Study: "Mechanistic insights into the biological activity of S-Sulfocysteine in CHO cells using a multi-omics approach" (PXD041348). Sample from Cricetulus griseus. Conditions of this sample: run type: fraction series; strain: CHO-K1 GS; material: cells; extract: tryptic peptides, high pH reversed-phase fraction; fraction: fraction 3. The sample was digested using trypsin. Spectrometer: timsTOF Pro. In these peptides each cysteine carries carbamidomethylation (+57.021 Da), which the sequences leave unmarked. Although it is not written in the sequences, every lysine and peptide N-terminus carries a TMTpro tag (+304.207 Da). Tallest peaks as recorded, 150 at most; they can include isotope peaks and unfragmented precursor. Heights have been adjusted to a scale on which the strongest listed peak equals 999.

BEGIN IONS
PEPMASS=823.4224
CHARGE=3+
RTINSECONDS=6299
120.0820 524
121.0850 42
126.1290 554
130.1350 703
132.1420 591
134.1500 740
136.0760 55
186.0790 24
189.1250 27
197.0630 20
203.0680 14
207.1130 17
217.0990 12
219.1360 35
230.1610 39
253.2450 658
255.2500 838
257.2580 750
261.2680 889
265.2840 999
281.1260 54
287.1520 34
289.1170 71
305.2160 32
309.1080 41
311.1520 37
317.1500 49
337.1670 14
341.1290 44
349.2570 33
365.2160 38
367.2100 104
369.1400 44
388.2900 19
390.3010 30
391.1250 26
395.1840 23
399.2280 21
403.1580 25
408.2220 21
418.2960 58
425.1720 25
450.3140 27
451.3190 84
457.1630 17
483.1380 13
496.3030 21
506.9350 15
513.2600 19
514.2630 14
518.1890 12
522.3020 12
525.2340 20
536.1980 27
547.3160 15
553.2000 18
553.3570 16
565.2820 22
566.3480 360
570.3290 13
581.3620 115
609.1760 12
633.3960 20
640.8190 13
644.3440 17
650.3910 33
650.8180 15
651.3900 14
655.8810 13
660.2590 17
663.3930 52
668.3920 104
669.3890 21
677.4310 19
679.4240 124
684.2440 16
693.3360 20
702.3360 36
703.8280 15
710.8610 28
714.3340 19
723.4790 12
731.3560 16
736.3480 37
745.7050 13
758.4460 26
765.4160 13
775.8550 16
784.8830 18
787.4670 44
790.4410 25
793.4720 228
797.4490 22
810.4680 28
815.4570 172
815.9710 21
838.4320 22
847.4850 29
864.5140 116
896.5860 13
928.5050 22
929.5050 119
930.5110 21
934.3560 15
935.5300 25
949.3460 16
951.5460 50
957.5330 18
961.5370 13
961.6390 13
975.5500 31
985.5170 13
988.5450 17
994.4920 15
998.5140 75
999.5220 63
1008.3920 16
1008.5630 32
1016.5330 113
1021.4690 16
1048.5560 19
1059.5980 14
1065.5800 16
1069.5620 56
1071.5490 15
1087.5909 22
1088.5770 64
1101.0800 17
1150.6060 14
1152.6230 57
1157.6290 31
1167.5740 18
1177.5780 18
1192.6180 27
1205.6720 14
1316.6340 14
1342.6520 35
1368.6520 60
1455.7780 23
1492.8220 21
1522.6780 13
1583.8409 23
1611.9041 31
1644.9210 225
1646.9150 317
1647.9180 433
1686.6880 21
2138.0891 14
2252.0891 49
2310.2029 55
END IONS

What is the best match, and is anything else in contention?
IYSFNSANDSGGSANLDK
Reliability: 99%

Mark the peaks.
tag reporter (134.1500); tag reporter (130.1350); tag reporter (132.1420); tag reporter (126.1290); F immonium (120.0820); y2 (566.3480); y4 (793.4720); b4 (815.4570); y3 (679.4240); b5 (929.5050); y5 (864.5140); b2 (581.3620); b6 (1016.5330); b3 (668.3920); y1 (451.3190); b6-H2O (998.5140); b6-H2O M+1 (999.5220); b1 (418.2960); y9 (1152.6230); b7-H2O (1069.5620); Y immonium (136.0760); y6 (951.5460); a4 (787.4670); F immonium M+1 (121.0850); b3-H2O (650.3910); y7 (1008.5630); whole tag (305.2160); a1 (390.3010); y5-NH3 (847.4850); b7 (1087.5909); b4-H2O (797.4490); b5 M+1 (930.5110); y8-NH3 (1048.5560); a6 (988.5450); y8 (1065.5800); a2 (553.3570); b3-H2O M+1 (651.3900); b9 (1316.6340)